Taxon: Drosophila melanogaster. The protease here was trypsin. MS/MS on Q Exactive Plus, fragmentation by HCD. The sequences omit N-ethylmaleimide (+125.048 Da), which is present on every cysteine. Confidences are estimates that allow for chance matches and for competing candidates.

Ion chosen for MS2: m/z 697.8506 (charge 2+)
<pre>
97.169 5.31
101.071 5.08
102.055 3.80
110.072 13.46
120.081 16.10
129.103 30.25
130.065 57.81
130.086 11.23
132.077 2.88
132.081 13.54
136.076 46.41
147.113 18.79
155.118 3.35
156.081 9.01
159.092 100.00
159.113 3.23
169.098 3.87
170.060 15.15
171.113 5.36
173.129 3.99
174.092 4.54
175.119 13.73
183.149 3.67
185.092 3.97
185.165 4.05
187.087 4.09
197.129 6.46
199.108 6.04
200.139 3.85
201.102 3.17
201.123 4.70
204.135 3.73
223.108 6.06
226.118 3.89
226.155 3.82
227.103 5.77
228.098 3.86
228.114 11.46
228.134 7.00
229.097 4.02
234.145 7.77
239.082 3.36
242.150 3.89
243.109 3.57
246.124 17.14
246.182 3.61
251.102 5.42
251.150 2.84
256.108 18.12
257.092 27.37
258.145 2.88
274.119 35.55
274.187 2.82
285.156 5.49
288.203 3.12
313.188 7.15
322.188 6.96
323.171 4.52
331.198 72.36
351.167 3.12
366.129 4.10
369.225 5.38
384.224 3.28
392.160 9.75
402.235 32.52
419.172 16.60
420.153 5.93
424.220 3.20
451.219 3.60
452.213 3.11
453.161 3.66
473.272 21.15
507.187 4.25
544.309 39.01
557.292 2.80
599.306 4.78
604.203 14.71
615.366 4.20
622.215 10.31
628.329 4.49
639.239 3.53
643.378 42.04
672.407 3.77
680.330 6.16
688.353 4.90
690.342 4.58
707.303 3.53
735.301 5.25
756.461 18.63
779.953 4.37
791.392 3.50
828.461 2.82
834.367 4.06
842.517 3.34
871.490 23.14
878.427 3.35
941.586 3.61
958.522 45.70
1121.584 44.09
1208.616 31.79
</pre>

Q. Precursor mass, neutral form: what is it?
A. Evaluating 2 × (m/z − 1.00728) gives 1393.687 Da.

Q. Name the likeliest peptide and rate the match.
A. WSYSDIVAAAPSK
Probability correct: 99%

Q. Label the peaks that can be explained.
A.
147.113 y1
234.145 y2
331.198 y3
402.235 y4
473.272 y5
544.309 y6
643.378 y7
756.461 y8
871.490 y9
958.522 y10
1121.584 y11
1208.616 y12
274.119 b2
639.239 b5
129.103 y1-H2O
130.086 y1-NH3
313.188 y3-H2O
384.224 y4-H2O
256.108 b2-H2O
419.172 b3-H2O
246.124 a2
169.098 int(AP)
171.113 int(VA)
185.092 int(PS)
223.108 int(SY-CO)
242.150 int(VAA)
251.102 int(SY)
366.129 int(YSD)
453.161 int(SYSD)
136.076 Imm-Y
159.092 Imm-W